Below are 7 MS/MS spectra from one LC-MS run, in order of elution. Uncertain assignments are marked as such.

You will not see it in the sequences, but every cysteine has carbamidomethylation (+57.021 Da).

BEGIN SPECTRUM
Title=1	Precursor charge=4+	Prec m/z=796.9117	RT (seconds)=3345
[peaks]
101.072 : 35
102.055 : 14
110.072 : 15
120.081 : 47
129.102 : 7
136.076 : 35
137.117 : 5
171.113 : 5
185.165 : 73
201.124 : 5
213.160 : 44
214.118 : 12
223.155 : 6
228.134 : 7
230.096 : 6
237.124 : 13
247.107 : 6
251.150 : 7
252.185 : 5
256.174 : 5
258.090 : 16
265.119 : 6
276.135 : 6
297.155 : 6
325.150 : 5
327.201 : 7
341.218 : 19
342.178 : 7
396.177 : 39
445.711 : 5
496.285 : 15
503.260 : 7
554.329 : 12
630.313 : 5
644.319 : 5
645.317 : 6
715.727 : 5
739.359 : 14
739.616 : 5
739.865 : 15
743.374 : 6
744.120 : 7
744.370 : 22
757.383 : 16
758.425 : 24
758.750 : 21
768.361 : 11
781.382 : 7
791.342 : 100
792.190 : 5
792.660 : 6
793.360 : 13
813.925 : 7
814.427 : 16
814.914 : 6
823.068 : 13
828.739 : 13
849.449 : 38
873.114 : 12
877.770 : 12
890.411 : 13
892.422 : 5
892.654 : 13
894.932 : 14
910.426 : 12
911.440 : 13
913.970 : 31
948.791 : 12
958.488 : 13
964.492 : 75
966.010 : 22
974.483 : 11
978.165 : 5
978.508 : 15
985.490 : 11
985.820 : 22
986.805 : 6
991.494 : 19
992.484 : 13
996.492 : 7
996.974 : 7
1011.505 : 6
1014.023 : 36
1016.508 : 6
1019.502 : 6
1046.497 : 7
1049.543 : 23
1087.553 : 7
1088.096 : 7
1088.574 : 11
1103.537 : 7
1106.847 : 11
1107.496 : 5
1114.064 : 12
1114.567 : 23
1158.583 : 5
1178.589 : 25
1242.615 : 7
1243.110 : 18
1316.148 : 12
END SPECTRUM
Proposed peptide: LVQGGVFQEEAVTEALRAPGKVPNCSGTRN
Match probability: 0.65
Lower-ranked matches: LVQGGVFQEEAVTEALRAPGKVNPCSGTRN [0.25]
Two adjacent residues could be the other way round.
Labelled peaks, assuming the first: immonium Q at 101.072 | immonium E at 102.055 | immonium F at 120.081 | a2 at 185.165 | b2 at 213.160 | GGV internal at 214.118 | b3 at 341.218 | VQGG internal at 342.178 | b6 at 554.329 | y14 2+ at 757.383 | p-NH3 4+ at 792.660 | y15 2+ at 813.925 | y23 3+ at 828.739 | y16 2+ at 849.449 | y24 3+ at 877.770 | y17 2+ at 913.970 | b9 at 958.488 | y18 2+ at 964.492 | y28 3+ at 991.494 | y19 2+ at 1014.023 | y20 2+ at 1049.543 | b10 at 1087.553 | y21 2+ at 1114.064 | y21 2+ isotope at 1114.567 | b11 at 1158.583 | y22 2+ at 1178.589 | y23 2+ at 1242.615 | y23 2+ isotope at 1243.110 | y24 2+ at 1316.148

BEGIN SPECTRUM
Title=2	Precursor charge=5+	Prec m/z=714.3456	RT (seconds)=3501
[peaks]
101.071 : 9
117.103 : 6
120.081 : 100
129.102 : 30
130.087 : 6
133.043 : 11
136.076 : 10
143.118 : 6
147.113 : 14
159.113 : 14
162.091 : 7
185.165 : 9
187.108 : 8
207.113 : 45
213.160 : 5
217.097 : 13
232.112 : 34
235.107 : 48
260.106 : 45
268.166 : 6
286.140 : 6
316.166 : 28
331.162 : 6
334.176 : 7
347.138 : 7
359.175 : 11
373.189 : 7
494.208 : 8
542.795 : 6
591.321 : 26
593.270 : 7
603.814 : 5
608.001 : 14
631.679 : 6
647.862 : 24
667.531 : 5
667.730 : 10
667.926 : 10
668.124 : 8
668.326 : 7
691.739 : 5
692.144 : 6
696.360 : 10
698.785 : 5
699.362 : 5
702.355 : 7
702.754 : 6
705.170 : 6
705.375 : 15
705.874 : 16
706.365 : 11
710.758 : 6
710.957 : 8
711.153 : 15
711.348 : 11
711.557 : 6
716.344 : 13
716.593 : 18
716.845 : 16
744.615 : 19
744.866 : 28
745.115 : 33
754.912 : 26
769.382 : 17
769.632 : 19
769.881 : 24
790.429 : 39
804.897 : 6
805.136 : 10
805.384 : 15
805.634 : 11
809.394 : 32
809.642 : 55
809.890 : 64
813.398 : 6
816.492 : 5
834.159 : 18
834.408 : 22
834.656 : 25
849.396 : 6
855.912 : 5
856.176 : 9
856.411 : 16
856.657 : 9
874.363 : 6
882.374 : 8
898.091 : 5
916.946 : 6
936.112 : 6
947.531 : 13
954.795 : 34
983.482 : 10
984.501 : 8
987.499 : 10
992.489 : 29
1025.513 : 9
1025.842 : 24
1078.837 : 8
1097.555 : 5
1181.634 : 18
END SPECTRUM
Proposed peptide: FSVCVLGDQQHCDEAKAVDIPHMDIEALKKL as its M+1 isotope
Match probability: 0.20
Lower-ranked matches: FSVCVLGDQ(deam)QHCDEAKAVDIPHMDIEALKKL [0.20]; FSVCVLGDQQ(deam)HCDEAKAVDIPHMDIEALKKL [0.20]; another sequence or form [0.40]
Labelled peaks, assuming the first: immonium Q at 101.071 | immonium F at 120.081 | immonium C(cam) at 133.043 | a2 at 207.113 | b2-H2O at 217.097 | b2 at 235.107 | b3-H2O at 316.166 | b3 at 334.176 | b4 at 494.208 | b5 at 593.270 | y11 2+ at 647.862 | b6 at 706.365

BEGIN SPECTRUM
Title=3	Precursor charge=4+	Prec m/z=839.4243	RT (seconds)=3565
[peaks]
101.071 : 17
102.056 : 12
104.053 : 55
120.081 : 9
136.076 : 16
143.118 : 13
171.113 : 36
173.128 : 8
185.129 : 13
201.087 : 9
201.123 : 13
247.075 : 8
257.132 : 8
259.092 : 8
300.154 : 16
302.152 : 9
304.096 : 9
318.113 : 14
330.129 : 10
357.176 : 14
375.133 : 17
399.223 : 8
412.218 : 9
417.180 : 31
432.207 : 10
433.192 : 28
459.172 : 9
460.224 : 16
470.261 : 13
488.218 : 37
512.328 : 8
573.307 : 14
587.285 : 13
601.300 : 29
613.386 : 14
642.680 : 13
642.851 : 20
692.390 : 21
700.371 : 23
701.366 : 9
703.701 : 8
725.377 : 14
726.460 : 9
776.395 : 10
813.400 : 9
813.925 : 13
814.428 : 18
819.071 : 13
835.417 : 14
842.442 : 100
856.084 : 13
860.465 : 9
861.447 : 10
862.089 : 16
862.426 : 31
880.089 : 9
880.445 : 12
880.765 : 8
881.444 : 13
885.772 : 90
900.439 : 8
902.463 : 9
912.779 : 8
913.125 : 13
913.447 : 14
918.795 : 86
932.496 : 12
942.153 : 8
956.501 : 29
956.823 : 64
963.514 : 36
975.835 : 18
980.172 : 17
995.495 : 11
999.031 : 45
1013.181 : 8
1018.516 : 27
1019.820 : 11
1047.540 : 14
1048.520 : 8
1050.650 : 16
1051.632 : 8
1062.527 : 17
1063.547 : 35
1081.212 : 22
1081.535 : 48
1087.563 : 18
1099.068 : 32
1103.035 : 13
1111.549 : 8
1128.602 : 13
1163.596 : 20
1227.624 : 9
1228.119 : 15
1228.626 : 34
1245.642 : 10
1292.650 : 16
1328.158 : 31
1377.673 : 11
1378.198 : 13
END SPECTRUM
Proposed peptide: LGMDALVAEEEAEAKGN(deam)EVRPVAGSAESAALRL
Match probability: 0.80
Lower-ranked matches: LGMDALVAEEEAEAKGNEVRPVAGSAESAALR(cit)L [0.05]
These differ only in where the modification sits.
Labelled peaks, assuming the first: immonium E at 102.056 | immonium M at 104.053 | a2 at 143.118 | b2 at 171.113 | AL internal at 185.129 | AE internal at 201.087 | MD internal at 247.075 | EE internal at 259.092 | DAL internal at 300.154 | b3 at 302.152 | GMD internal at 304.096 | MDA internal at 318.113 | AEE internal at 330.129 | GMDA internal at 375.133 | DALV internal at 399.223 | PVAGS internal at 412.218 | b4 at 417.180 | AEEE internal at 459.172 | b5 at 488.218 | a6 at 573.307 | b6 at 601.300 | y19 3+ at 642.680 | b7 at 700.371 | b24 3+ at 813.400 | y24 3+ at 819.071 | y25 3+ at 862.089 | y25 3+ isotope at 862.426 | y26 3+ at 885.772 | b9 at 900.439 | y27 3+ at 918.795 | y28 3+ at 956.501 | y19 2+ at 963.514 | y29 3+ at 980.172 | y20 2+ at 999.031 | y30 3+ at 1018.516 | b20-H2O 2+ at 1048.520 | y21 2+ at 1063.547 | y32 3+ at 1081.212 | y22 2+ at 1099.068 | y23 2+ at 1163.596 | y24 2+ at 1228.119 | y24 2+ isotope at 1228.626 | y25 2+ at 1292.650 | y26 2+ at 1328.158 | y27 2+ at 1377.673

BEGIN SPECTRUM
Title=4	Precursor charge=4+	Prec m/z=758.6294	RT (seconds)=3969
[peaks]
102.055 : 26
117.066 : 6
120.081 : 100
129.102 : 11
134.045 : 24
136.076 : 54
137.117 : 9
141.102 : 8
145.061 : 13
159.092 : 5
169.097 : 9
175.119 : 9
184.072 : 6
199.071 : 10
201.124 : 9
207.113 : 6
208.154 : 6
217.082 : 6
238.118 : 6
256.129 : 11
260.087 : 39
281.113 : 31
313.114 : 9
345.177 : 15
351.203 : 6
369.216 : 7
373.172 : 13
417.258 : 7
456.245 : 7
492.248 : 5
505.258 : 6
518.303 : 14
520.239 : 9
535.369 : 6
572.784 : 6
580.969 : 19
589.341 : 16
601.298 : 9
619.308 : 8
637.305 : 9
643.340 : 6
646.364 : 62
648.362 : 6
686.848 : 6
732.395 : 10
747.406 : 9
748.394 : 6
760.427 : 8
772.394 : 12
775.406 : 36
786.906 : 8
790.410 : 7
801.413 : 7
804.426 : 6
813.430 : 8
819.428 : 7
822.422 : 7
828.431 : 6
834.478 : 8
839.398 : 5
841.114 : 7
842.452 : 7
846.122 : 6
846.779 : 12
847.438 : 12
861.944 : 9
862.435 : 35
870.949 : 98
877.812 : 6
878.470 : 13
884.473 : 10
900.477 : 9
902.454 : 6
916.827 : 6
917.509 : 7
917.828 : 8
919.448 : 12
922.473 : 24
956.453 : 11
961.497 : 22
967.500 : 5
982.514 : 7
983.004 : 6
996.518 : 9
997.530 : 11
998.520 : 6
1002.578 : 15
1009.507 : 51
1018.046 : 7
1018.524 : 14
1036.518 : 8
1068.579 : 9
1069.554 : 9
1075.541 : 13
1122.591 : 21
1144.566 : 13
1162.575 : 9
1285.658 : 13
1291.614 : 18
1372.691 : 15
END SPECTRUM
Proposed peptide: SGDIFKVDVGGSEPASLSYLSFEGATKRN
Match probability: 0.99
Labelled peaks: immonium E at 102.055 | a2 at 117.066 | immonium F at 120.081 | immonium Y at 136.076 | PA-CO internal at 141.102 | b2 at 145.061 | PA internal at 169.097 | SE-H2O internal at 199.071 | SL internal at 201.124 | SE internal at 217.082 | PAS-H2O internal at 238.118 | PAS internal at 256.129 | b3 at 260.087 | a4 at 345.177 | PASL internal at 369.216 | b4 at 373.172 | y3 at 417.258 | PASLS internal at 456.245 | a5 at 492.248 | y9 2+ at 505.258 | y4 at 518.303 | b5 at 520.239 | b12-H2O 2+ at 572.784 | y16 3+ at 580.969 | y5 at 589.341 | PASLSY internal at 619.308 | b13-H2O 2+ at 637.305 | y6 at 646.364 | y12 2+ at 686.848 | b7 at 747.406 | y7 at 775.406 | y14 2+ at 786.906 | y15 2+ at 822.422 | y16-H2O 2+ at 861.944 | b8 at 862.435 | y16 2+ at 870.949 | y8 at 922.473 | b9 at 961.497 | y9 at 1009.507 | b10 at 1018.524 | b11 at 1075.541 | y10 at 1122.591 | b12-H2O at 1144.566 | b12 at 1162.575 | y11 at 1285.658 | b13 at 1291.614 | y12 at 1372.691

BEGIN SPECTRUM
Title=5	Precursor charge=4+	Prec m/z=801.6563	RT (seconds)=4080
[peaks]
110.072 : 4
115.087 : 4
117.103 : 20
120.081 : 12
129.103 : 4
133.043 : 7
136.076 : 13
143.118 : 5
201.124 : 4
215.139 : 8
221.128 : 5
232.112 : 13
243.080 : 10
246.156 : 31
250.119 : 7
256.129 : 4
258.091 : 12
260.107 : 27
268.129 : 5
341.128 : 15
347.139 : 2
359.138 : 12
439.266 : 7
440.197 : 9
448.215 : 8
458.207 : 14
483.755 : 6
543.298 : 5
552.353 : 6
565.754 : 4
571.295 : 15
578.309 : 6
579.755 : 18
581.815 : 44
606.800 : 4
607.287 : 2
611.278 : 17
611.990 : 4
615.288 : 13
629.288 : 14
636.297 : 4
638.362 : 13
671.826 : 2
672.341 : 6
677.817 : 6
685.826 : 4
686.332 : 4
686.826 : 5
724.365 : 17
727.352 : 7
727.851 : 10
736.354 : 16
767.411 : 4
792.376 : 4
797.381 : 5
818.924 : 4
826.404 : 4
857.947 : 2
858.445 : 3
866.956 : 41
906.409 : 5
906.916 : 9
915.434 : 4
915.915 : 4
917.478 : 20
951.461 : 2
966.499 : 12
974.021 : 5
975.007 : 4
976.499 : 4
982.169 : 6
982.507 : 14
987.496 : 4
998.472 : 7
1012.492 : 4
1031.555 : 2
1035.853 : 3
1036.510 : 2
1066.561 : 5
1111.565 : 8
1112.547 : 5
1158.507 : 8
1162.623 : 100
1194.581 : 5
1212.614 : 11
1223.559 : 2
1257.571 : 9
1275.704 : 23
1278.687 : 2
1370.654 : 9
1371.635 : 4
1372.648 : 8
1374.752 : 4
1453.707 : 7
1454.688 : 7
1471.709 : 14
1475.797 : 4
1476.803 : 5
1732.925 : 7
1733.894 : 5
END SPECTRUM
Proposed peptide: VCSLNEHFGNVLTPCTVLPVKLYSDARN
Match probability: 0.90
Labelled peaks: immonium H at 110.072 | immonium F at 120.081 | immonium C(cam) at 133.043 | immonium Y at 136.076 | SL internal at 201.124 | LT internal at 215.139 | a2 at 232.112 | PC internal at 258.091 | b2 at 260.107 | TPC-H2O internal at 341.128 | b3 at 347.139 | TPC internal at 359.138 | y4-NH3 at 458.207 | y8 2+ at 483.755 | PCTVL internal at 571.295 | y15 3+ at 578.309 | b10 2+ at 579.755 | y10 2+ at 581.815 | y16 3+ at 611.990 | b11 2+ at 629.288 | y11 2+ at 638.362 | b12 2+ at 685.826 | b12 2+ isotope at 686.332 | b13-H2O 2+ at 727.352 | b13-NH3 2+ at 727.851 | b13 2+ at 736.354 | y15-H2O 2+ at 857.947 | y15-NH3 2+ at 858.445 | y15 2+ at 866.956 | b16-H2O 2+ at 906.409 | b16-NH3 2+ at 906.916 | b16 2+ at 915.434 | y16 2+ at 917.478 | y8 at 966.499 | y17 2+ at 974.021 | y26 3+ at 982.169 | y26 3+ isotope at 982.507 | b18-H2O 2+ at 1012.492 | b10 at 1158.507 | y10 at 1162.623 | b11 at 1257.571 | y11 at 1275.704 | b12 at 1370.654 | b13-H2O at 1453.707 | b13-NH3 at 1454.688 | b13 at 1471.709 | y15 at 1732.925

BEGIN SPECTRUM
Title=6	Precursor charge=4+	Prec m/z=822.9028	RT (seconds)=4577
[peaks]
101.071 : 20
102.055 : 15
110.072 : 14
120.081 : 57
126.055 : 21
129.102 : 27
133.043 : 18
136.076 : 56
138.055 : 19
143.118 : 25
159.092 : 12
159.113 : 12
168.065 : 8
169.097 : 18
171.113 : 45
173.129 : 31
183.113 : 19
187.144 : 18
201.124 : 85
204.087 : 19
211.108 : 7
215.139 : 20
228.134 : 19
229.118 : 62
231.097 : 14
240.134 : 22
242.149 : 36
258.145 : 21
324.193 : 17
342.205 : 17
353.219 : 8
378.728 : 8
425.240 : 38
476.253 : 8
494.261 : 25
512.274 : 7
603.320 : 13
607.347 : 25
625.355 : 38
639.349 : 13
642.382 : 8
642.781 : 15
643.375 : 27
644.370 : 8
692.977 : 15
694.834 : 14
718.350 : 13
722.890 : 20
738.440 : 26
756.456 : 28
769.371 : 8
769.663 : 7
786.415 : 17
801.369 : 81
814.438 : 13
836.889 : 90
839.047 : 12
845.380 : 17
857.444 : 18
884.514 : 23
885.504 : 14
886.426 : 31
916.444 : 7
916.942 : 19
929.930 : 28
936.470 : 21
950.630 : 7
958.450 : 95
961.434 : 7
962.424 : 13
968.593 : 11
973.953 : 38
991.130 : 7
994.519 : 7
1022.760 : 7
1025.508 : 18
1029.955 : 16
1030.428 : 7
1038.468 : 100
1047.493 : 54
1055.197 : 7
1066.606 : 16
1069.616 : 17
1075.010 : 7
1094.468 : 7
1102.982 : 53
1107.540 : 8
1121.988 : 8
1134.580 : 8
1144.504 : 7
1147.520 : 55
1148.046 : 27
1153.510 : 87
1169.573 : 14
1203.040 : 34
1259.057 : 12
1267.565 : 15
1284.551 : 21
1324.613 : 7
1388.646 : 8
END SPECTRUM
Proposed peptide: EVLTSLLQVTECGSVAGFLHGEN(deam)EDEKGRL
Match probability: 0.90
Labelled peaks: immonium Q at 101.071 | a1 at 102.055 | immonium H at 110.072 | immonium F at 120.081 | immonium C(cam) at 133.043 | VA-CO internal at 143.118 | VA internal at 171.113 | LT-CO internal at 187.144 | a2 at 201.124 | b2-H2O at 211.108 | LT internal at 215.139 | QV internal at 228.134 | b2 at 229.118 | TE internal at 231.097 | EK-H2O internal at 240.134 | LQ internal at 242.149 | EK internal at 258.145 | b3-H2O at 324.193 | b3 at 342.205 | b4-H2O at 425.240 | b5-H2O at 512.274 | b6-H2O at 625.355 | y11 2+ at 642.781 | b6 at 643.375 | b7-H2O at 738.440 | b7 at 756.456 | y14 2+ at 801.369 | y15 2+ at 836.889 | b8 at 884.514 | y16 2+ at 886.426 | y17 2+ at 929.930 | y18 2+ at 958.450 | y8 at 961.434 | y19-NH3 2+ at 1029.955 | y19 2+ at 1038.468 | b10-H2O at 1066.606 | y20-NH3 2+ at 1094.468 | y20 2+ at 1102.982 | y21-H2O 2+ at 1144.504 | y10 at 1147.520 | y21 2+ at 1153.510 | y22 2+ at 1203.040 | y11-NH3 at 1267.565 | y11 at 1284.551

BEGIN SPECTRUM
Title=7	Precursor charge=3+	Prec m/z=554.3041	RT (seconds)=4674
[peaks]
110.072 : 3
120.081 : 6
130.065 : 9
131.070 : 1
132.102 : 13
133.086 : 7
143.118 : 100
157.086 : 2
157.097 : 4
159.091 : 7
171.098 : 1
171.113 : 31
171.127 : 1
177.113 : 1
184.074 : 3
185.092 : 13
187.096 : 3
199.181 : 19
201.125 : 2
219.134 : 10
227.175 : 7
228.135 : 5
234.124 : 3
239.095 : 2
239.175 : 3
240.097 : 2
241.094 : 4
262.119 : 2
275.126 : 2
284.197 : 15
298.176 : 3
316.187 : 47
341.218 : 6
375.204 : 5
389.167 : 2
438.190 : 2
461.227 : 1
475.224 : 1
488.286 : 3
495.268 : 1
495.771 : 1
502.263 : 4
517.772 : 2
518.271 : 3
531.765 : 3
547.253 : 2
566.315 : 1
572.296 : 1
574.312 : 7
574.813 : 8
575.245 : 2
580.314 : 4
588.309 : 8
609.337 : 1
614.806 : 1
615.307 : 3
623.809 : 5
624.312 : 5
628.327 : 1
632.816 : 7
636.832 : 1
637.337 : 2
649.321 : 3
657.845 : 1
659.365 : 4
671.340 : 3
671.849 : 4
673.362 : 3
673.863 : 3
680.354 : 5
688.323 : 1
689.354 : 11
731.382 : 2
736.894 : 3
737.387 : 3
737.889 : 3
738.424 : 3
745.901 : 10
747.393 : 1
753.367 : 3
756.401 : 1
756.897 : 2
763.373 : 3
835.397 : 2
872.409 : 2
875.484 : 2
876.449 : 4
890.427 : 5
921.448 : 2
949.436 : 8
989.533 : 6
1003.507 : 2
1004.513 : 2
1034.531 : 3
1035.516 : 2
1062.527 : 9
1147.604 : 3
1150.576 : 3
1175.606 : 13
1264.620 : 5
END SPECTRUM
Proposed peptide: GLLINFIHHNWPSL
Match probability: 0.99
Labelled peaks: immonium H at 110.072 | immonium F at 120.081 | y1 at 132.102 | a2 at 143.118 | PS-CO internal at 157.097 | immonium W at 159.091 | b2 at 171.113 | PS internal at 185.092 | LL-CO internal at 199.181 | y2-H2O at 201.125 | y2 at 219.134 | LL internal at 227.175 | IN internal at 228.135 | NF-CO internal at 234.124 | NF internal at 262.119 | HH internal at 275.126 | b3 at 284.197 | y3-H2O at 298.176 | y3 at 316.187 | LIN internal at 341.218 | INF internal at 375.204 | HHN internal at 389.167 | HNW internal at 438.190 | LINF internal at 488.286 | y4 at 502.263 | HHNW internal at 575.245 | y10-H2O 2+ at 623.809 | y10-H2O 2+ isotope at 624.312 | y10 2+ at 632.816 | b11 2+ at 673.362 | b11 2+ isotope at 673.863 | y11-H2O 2+ at 680.354 | y11 2+ at 689.354 | y12-H2O 2+ at 736.894 | y12-NH3 2+ at 737.387 | y12-NH3 2+ isotope at 737.889 | y12 2+ at 745.901 | y6 at 753.367 | b13-H2O 2+ at 756.401 | b13-NH3 2+ at 756.897 | y7-H2O at 872.409 | y7 at 890.427 | y8 at 1003.507 | y8 isotope at 1004.513 | y9 at 1150.576 | y10 at 1264.620

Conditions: organism=Homo sapiens. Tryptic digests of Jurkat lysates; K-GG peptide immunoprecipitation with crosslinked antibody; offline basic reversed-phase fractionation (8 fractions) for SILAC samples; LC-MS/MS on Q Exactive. Conditions of this sample: strain: Jurkat; extract: K-GG peptide immunoprecipitation; method: SILAC triple labelling (light/medium/heavy), basic reversed-phase fractionation; fraction: basic reversed-phase fraction 6. The fragments were produced by HCD.